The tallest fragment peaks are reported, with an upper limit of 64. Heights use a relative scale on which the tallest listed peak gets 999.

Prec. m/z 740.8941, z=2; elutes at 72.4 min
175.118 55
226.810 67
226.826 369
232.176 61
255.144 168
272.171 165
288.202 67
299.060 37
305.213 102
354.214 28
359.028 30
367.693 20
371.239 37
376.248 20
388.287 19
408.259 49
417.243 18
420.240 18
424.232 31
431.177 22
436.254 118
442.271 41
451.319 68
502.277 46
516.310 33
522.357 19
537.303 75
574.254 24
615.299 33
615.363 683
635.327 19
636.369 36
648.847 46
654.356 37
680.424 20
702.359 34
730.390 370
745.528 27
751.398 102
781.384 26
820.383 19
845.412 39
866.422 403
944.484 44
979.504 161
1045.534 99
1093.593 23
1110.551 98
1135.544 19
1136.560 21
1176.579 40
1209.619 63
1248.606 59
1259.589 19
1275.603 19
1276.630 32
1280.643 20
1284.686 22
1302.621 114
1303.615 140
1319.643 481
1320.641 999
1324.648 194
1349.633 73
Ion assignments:
| m/z | ion |
|---|---|
| 175.118 | y1 |
| 272.171 | y2 |
| 371.239 | y3 |
| 502.277 | y4 |
| 615.363 | y5 |
| 730.390 | y6 |
| 845.412 | y7 |
| 944.484 | y8 |
| 1045.534 | y9 |
| 436.254 | b1 |
| 537.303 | b2 |
| 636.369 | b3 |
| 751.398 | b4 |
| 866.422 | b5 |
| 979.504 | b6 |
| 1110.551 | b7 |
| 1209.619 | b8 |
| 255.144 | y2-NH3 |
| 354.214 | y3-NH3 |
| 408.259 | a1 |
| 431.177 | internal TVDD |
| 305.213 | cleaved tag |
Leading candidate: [+304.2071]-MTVDDIMVPR
Chance of being right: 99%
Monoisotopic mass: 1479.7750 Da
Error: -0.9 ppm
Explained intensity: 46%
Backbone bonds with an ion: 9 of 9
Measured neutral mass: 1479.774 Da
Residues whose order the peaks leave open: none

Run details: Proteolysis: trypsin. Instrument of acquisition: Orbitrap Fusion Lumos.